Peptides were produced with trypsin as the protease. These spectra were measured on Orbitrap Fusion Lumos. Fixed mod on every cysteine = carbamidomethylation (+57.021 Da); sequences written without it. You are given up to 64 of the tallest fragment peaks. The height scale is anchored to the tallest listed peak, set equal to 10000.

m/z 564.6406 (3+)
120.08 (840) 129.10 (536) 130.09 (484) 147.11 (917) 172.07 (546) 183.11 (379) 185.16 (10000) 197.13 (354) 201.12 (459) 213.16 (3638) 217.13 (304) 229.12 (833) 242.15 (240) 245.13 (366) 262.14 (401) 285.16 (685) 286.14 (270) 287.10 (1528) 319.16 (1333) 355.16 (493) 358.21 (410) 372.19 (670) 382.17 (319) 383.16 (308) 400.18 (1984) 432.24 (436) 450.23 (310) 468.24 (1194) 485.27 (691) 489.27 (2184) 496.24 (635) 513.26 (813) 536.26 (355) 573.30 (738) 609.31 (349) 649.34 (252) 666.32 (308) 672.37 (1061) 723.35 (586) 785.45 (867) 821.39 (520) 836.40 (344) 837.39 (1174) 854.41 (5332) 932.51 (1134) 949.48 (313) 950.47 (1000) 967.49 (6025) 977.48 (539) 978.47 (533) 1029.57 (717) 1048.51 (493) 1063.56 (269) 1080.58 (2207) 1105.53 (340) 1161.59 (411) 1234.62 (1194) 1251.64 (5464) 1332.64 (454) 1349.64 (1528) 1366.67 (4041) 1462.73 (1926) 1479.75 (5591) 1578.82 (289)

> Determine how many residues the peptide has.
Its length is 16 residues.

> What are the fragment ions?
ion	m/z
a2	185.16
y9	967.49
y14	1479.75
y12	1251.64
y8	854.41
y13	1366.67
b2	213.16
y10	1080.58
y5	489.27
internal-LDGN	400.18
y14-NH3	1462.73
internal-DGN	287.10
y13-NH3	1349.64
y3	319.16
y12-NH3	1234.62
y8-NH3	837.39
y9-NH3	950.47
y1	147.11
internal-LD	229.12
internal-GNL	285.16
internal-GN	172.07
y1-H2O	129.10
y1-NH3	130.09
internal-LD-CO	201.12
y4	432.24
y2	262.14
y8-H2O	836.40
y9-H2O	949.48
y15	1578.82
internal-LDG	286.14
y10-NH3	1063.56

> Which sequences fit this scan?
LVLDGNLLNNHGLGDK
Certainty: almost certain

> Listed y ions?
y1, y2, y3, y4, y5, y8, y9, y10, y12, y13, y14 and y15.